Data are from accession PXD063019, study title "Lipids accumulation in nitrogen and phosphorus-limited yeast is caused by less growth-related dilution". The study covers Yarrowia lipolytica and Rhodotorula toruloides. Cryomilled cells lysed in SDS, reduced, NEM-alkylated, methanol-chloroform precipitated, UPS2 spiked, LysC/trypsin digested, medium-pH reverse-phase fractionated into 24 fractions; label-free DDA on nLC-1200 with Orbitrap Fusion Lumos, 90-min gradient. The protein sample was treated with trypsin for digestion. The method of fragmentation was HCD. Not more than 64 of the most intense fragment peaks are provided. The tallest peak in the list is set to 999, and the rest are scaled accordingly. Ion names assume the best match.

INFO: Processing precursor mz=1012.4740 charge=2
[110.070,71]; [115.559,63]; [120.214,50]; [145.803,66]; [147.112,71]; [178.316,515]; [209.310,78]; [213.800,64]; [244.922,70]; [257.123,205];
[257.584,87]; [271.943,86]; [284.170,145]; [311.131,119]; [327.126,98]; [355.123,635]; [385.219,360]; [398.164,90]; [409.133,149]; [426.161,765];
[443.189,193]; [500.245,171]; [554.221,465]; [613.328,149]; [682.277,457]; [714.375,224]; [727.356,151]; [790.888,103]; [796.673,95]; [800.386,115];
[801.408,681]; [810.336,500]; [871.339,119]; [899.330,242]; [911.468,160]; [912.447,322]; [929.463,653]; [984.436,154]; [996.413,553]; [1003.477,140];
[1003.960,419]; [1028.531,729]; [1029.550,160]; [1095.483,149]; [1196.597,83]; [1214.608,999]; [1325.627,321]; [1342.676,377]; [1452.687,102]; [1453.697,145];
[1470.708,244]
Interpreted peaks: y1 = 147.112 | y2 = 284.170 | y3 = 385.219 | y4 = 500.245 | y5 = 613.328 | y6 = 714.375 | y7 = 801.408 | y8 = 929.463 | y9 = 1028.531 | y10 = 1214.608 | y11 = 1342.676 | b3 = 355.123 | b4 = 426.161 | b5 = 554.221 | b6 = 682.277 | b7 = 810.336 | b8 = 996.413 | b9 = 1095.483 | y8-17 = 912.447 | y10-18 = 1196.597 | y12-17 = 1453.697 | y12-17^2 = 727.356 | y13-18^2 = 790.888 | b4-17 = 409.133 | a3 = 327.126 | a4 = 398.164 | parent-18^2 = 1003.477 | parent-17^2 = 1003.960 | int. QQ = 257.123 | int. NEAQ = 443.189 | imm H = 110.070
What it could be:
  [-17.0265]-QNEAQQQWVQSTLDTHK (confident, 99%)
PTMs: cyclisation to pyroglutamate on the N-terminus
Elemental formula: C86H130N26O31
Monoisotopic mass: 2022.9395 Da
Source protein: Uncharacterized protein (AAT19DRAFT_10948, A0A2S9ZYJ2)
Species: Rhodotorula toruloides
Precursor neutral mass: 2022.933 Da